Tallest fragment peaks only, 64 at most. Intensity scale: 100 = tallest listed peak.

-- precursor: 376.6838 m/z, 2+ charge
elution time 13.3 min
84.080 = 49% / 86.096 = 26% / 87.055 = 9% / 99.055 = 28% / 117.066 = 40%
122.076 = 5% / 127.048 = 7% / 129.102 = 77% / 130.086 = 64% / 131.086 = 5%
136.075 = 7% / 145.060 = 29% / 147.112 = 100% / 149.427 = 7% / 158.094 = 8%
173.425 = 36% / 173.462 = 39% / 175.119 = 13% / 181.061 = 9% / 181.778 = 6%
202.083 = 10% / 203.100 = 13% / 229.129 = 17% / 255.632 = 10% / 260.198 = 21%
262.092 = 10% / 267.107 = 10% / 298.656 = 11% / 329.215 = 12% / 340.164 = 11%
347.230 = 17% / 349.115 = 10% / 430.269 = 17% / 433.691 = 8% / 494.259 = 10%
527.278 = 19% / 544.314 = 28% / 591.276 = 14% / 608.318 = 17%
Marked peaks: 147.112: y1 +K | 260.198: y2 +I | 347.230: y3 +S | 494.259: y4 +M(ox) | 608.318: y5 +N | 145.060: b2 +GS | 129.102: y1-H2O | 130.086: y1-NH3 | 329.215: y3-H2O | 430.269: y4-CH4SO | 591.276: y5-NH3 | 127.048: b2-H2O | 117.066: a2 | 202.083: SN internal | 349.115: SNM(ox) internal | 84.080: K-NH3 immonium | 86.096: L/I immonium | 87.055: N immonium
Sequence: GSNM(ox)SIK
Estimated confidence: 99%
Other candidates: none
Modified residues: oxidation on M4; Calculated mass: 751.3534 Da; Precursor mass error: -0.5 ppm; Intensity explained: 64%; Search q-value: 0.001; From protein: YARHG domain-containing protein (HMPREF0397_1238, D5RDF3); Location: 41-47; Precursor neutral mass: 751.353 Da; Residues whose order the peaks leave open: G1-S2

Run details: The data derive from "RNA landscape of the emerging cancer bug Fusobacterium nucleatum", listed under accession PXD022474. The sample was obtained from Fusobacterium nucleatum subsp. nucleatum ATCC 23726. Recorded for this sample: strain: ATCC 23726. The enzyme used for digestion was trypsin. MS2 spectra: HCD, acquired on Orbitrap Fusion.